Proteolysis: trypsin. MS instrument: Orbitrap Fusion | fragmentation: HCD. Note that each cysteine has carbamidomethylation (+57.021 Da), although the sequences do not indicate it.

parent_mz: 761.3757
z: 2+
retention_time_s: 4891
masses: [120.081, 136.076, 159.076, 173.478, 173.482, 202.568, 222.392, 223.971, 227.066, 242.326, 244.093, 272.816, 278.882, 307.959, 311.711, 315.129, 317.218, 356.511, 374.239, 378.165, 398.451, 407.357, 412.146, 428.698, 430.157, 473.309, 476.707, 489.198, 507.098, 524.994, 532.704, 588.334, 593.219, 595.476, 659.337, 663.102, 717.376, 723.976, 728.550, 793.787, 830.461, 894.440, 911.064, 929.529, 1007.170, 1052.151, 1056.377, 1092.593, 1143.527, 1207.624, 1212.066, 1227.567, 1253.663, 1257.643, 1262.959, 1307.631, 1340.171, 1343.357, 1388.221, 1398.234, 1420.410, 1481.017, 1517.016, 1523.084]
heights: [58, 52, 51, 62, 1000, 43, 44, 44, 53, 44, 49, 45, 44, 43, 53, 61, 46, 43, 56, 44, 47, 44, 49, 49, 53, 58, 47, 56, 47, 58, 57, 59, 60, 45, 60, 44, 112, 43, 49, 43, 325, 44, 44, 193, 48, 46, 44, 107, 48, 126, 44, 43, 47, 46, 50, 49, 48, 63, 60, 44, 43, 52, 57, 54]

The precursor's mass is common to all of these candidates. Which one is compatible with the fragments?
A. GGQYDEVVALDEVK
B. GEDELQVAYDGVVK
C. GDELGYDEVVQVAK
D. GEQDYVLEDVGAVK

Candidate D. b and y ions matched to peaks: 0 for A, 0 for B, 1 for C and 12 for D.

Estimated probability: 0.99
Peak annotations: Imm-Y 136.076 | a2 159.076 | b3 315.129 | y3 317.218 | y4 374.239 | int(DYV) 378.165 | b4-H2O 412.146 | b4 430.157 | y5 473.309 | y6 588.334 | b5 593.219 | y12-H2O 2+ 659.337 | y7 717.376 | y8 830.461 | y9 929.529 | y10 1092.593 | y11 1207.624